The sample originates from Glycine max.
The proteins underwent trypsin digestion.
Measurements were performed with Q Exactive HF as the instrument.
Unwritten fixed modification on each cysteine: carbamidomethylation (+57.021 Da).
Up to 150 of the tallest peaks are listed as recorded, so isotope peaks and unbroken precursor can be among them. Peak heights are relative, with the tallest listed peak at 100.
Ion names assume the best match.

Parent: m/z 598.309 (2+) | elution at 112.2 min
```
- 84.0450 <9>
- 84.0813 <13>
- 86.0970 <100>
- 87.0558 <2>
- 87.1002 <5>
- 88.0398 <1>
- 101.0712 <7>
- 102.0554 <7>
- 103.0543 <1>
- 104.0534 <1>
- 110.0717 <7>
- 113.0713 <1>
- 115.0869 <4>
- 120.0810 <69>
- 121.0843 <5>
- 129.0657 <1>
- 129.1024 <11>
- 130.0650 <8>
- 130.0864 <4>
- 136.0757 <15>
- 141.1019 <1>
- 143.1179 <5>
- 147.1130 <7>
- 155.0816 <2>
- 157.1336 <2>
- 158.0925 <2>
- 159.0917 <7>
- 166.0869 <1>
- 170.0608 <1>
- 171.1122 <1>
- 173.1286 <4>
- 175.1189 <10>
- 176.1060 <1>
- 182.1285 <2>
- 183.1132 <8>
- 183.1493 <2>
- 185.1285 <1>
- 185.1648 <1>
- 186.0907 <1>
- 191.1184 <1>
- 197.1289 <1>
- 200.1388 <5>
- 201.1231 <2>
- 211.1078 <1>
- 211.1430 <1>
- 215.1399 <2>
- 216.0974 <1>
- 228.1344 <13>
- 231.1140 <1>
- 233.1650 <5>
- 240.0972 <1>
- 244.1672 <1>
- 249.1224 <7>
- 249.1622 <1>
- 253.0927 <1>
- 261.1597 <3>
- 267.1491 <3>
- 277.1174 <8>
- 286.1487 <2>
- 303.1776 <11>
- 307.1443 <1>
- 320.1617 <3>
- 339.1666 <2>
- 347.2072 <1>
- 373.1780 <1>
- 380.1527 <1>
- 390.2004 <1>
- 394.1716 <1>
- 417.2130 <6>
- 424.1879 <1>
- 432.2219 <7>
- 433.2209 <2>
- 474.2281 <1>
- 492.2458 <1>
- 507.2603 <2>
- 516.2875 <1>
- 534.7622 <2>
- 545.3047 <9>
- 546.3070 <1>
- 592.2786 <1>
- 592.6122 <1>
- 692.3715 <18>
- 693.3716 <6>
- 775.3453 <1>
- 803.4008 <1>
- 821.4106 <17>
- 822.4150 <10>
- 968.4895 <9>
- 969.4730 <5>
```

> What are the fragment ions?
y1 +R 175.1189, y2 +Q 303.1776, y3 +E 432.2219, y4 +I 545.3047, y5 +F 692.3715, y6 +E 821.4106, y7 +F 968.4895, b3 +GGL 228.1344, y1-NH3 158.0925, y2-NH3 286.1487, y6-H2O 803.4008, a2 87.0558, a3 200.1388, GL-CO internal 143.1179, GL internal 171.1122, LF-CO internal 233.1650, FE-CO internal 249.1224, LF internal 261.1597, FE internal 277.1174, LFE internal 390.2004, FEF internal 424.1879, imm(E-H2O) 84.0450, imm(L/I) 86.0970, imm(Q) 101.0712, imm(E) 102.0554, imm(F) 120.0810, imm(L/I) 13C 87.1002, imm(F) 13C 121.0843, y3 13C 433.2209, y4 13C 546.3070, y5 13C 693.3716, y6 13C 822.4150

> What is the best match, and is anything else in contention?
GGLFEFIEQR
Estimated confidence: 99%

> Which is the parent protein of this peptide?
ATP-dependent 6-phosphofructokinase (LOC100820495, I1LCJ1), residues 352 to 361.

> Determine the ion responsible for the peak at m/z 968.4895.
m/z 968.4895 is labelled y7, which refers to the last 7 residues (FEFIEQR), charge 1+.